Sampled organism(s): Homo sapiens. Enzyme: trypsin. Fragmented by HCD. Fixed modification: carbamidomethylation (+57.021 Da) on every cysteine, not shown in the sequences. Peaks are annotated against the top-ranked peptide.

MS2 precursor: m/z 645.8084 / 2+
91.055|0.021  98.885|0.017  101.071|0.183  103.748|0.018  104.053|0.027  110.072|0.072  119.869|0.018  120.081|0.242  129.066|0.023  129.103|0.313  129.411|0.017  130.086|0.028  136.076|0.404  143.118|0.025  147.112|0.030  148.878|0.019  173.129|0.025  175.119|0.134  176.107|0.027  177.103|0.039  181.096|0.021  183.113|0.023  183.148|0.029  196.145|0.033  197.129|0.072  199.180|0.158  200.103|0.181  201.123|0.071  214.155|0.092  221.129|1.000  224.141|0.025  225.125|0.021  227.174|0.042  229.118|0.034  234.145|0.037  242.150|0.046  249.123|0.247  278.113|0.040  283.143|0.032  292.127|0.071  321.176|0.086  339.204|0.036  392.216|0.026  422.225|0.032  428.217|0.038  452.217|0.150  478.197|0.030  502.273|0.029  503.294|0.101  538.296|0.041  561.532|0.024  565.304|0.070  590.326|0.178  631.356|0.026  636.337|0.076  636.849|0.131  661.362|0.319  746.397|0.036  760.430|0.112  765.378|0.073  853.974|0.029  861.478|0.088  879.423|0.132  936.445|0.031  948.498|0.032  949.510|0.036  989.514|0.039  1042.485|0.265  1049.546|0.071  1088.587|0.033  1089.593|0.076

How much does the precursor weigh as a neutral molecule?
Subtract 1.00728 from the m/z and multiply the result by 2: 1289.602 Da.

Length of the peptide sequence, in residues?
11 residues.

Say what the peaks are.
147.112  y1
234.145  y2
321.176  y3
452.217  y4
565.304  y5
636.337  y6
765.378  y7
879.423  y8
1042.485  y9
249.123  b2
129.103  y1-18
130.086  y1-17
221.129  a2
278.113  internal YN
428.217  internal NQ(+0.98)AI
104.053  immonium M
120.081  immonium F
136.076  immonium Y

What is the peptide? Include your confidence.
TFYNQ(+0.98)AIMSSK
Match confidence: 0.95

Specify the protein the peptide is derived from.
Methylcrotonoyl-CoA carboxylase beta chain, mitochondrial (MCCC2, Q9HCC0), residues 194 to 204.

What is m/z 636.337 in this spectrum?
mz=636.337; ion=y6; description=the last 6 residues (AIMSSK), charge 1+

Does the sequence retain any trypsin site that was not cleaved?
Count: 0.

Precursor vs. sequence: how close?
The calculated m/z comes out at 645.8054, for an error of +4.7 ppm.